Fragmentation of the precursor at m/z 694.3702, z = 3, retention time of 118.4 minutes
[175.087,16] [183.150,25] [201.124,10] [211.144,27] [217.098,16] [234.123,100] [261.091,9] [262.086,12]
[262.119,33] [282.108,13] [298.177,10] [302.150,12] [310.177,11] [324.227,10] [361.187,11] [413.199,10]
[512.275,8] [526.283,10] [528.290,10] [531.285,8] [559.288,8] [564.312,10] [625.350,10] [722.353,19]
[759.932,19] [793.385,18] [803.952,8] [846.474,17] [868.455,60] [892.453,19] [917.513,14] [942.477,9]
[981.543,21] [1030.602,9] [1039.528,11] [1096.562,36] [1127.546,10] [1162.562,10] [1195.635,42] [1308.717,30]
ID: NFVDSPIIVDIPKDAFYK, probability 99%
Modified residues: none; Formula: C99H149N21O28; Monoisotopic mass: 2080.0881 Da; Precursor error: +0.3 ppm; Explained intensity: 62%; Cleavages seen: 9 of 17; Organism: Mus musculus; Measured neutral mass: 2080.089 Da
Identified fragments:
| m/z | ion |
|---|---|
| 183.150 | int. PI-CO |
| 211.144 | int. PI |
| 234.123 | a2+ |
| 262.119 | b2+ |
| 298.177 | int. SPI |
| 310.177 | y2+ |
| 324.227 | int. PII |
| 361.187 | b3+ |
| 559.288 | int. PKDAF |
| 722.353 | int. PKDAFY |
| 759.932 | y13++ |
| 868.455 | y7+ |
| 981.543 | y8+ |
| 1096.562 | y9+ |
| 1195.635 | y10+ |
| 1308.717 | y11+ |

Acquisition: Sampled organism(s): Mus musculus. The enzyme used for digestion was trypsin. Instrument: Orbitrap Exploris 480, HCD.